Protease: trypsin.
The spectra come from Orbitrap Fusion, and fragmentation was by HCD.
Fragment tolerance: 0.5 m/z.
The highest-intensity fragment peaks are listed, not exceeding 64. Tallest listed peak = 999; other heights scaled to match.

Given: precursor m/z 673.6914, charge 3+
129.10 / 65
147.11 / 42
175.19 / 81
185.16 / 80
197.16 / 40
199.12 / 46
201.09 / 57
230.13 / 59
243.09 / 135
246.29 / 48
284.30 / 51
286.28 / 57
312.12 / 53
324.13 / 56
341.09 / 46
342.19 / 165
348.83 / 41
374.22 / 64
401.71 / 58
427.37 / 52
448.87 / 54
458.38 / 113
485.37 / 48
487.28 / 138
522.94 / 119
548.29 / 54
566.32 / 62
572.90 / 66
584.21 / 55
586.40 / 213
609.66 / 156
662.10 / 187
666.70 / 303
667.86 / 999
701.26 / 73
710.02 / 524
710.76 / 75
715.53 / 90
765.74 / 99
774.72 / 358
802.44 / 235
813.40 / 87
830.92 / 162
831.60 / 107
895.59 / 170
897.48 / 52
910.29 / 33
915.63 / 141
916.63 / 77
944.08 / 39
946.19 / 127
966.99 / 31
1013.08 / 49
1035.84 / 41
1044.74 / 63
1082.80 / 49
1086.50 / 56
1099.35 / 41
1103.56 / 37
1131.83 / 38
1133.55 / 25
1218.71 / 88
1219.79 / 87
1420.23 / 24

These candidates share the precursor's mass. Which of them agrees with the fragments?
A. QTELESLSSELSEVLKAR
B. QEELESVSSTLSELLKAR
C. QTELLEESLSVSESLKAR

A - QTELESLSSELSEVLKAR.

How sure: 99%
Fragment annotation: y(1) 175.19, b(2) 230.13, y(2) 246.29, b(3)-H2O 341.09, b(3)-NH3 342.19, y(3) 374.22, y(8)^2+ 458.38, y(4) 487.28, y(9)^2+ 522.94, y(10)^2+ 566.32, b(5)-NH3 584.21, y(5) 586.40, b(11)^2+ or y(11)^2+ 609.66, y(12)^2+ 666.70, precursor-H2O^3+ 667.86, y(13)^2+ 710.02, y(6) 715.53, y(14)-H2O^2+ 765.74, y(14)^2+ 774.72, y(7) 802.44, y(15)^2+ 830.92, y(16)^2+ 895.59, y(8) 915.63, y(8) iso1 916.63, y(17)^2+ 946.19, y(9) 1044.74, b(10)-H2O 1086.50, y(11) 1218.71